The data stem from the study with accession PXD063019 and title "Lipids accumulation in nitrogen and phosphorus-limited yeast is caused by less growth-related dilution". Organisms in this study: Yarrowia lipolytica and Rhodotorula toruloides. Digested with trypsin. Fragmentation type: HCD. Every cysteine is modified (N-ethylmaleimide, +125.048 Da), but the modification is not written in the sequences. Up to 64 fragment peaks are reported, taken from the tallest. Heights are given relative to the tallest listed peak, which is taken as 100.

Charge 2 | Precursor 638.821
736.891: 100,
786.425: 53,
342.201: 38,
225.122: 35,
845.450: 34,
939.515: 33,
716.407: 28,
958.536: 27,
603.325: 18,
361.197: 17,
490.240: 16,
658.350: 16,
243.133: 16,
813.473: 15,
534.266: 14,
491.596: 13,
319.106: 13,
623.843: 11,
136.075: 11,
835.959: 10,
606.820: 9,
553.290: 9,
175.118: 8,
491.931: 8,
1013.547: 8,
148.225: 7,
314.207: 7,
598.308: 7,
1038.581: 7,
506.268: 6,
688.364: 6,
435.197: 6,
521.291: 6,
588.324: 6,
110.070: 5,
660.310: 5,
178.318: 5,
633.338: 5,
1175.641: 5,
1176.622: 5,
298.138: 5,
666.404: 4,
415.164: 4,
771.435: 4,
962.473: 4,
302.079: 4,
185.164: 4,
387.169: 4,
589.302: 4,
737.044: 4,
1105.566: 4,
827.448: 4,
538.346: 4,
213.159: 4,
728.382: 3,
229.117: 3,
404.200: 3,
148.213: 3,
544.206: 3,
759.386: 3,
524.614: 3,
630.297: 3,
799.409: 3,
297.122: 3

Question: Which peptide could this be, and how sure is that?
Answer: GNM(ox)LELLEWR 0.99

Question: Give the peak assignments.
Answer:
mz,ion
175.12,y1
361.20,y2
490.24,y3
603.33,y4
716.41,y5
845.45,y6
958.54,y7
1105.57,y8
553.29,y8(2+)
319.11,b3
827.45,y6-H2O
521.29,y8-CH4SO(2+)
302.08,b3-NH3
415.16,b4-NH3
544.21,b5-NH3
606.82,precursor-CH4SO(2+)

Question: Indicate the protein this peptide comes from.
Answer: sphingolipid C(9)-methyltransferase (FGENESH: predicted gene_12.116, A0A0K3CNN6, Rhodotorula toruloides), residues 138 to 147; number of other genes with the same peptide: 1.

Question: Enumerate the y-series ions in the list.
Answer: y1, y2, y3, y4, y5, y6, y7 and y8.

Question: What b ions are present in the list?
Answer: b3.